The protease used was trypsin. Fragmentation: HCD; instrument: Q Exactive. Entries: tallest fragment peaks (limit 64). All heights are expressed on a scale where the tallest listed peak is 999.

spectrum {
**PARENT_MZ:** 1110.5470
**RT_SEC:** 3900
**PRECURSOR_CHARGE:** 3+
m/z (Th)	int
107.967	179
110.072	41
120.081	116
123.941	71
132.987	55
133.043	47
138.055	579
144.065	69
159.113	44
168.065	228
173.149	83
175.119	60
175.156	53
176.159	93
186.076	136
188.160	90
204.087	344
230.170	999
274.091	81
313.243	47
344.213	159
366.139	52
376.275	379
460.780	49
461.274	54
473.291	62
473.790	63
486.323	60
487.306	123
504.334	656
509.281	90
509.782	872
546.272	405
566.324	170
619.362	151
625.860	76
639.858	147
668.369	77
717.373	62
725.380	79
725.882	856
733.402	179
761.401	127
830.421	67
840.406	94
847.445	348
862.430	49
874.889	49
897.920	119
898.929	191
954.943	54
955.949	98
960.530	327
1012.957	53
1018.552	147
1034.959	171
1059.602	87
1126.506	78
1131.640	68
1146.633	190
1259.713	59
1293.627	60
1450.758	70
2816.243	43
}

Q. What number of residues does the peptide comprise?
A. Residues: 23.

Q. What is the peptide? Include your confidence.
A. [+229.1629]-NSDK[+229.1629]DIFGDAC[+57.0215]DNC[+57.0215]LSVLNNDQK[+229.1629] - 99%

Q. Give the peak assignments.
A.
m/z 230.170: whole tag
m/z 509.782: b5²⁺
m/z 725.882: b9²⁺
m/z 504.334: y2
m/z 546.272: b3
m/z 376.275: y1
m/z 847.445: y5
m/z 960.530: y6
m/z 898.929: b12²⁺
m/z 1146.633: y8
m/z 733.402: y4
m/z 566.324: b6²⁺
m/z 344.213: b1
m/z 619.362: y3
m/z 639.858: b7²⁺
m/z 1018.552: b5
m/z 761.401: b10²⁺
m/z 487.306: y2-NH3
m/z 120.081: F immonium
m/z 955.949: b13²⁺
m/z 1059.602: y7
m/z 668.369: b8²⁺
m/z 1450.758: b9
m/z 1131.640: b6
m/z 830.421: y5-NH3
m/z 717.373: b9-NH3²⁺
m/z 473.291: int(DK[+229.1629])
m/z 486.323: y2-H2O
m/z 1259.713: y9
m/z 133.043: C(cam) immonium

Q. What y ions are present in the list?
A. y1, y2, y3, y4, y5, y6, y7, y8 and y9.

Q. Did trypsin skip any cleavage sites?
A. Yes: after K4 (1 in all).

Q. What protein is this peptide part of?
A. Thrombospondin-4 (THBS4, P35443), residues 533 to 555.

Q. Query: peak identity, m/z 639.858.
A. m/z 639.858 represents b7²⁺, namely the first 7 residues (NSDKDIF), charge 2+.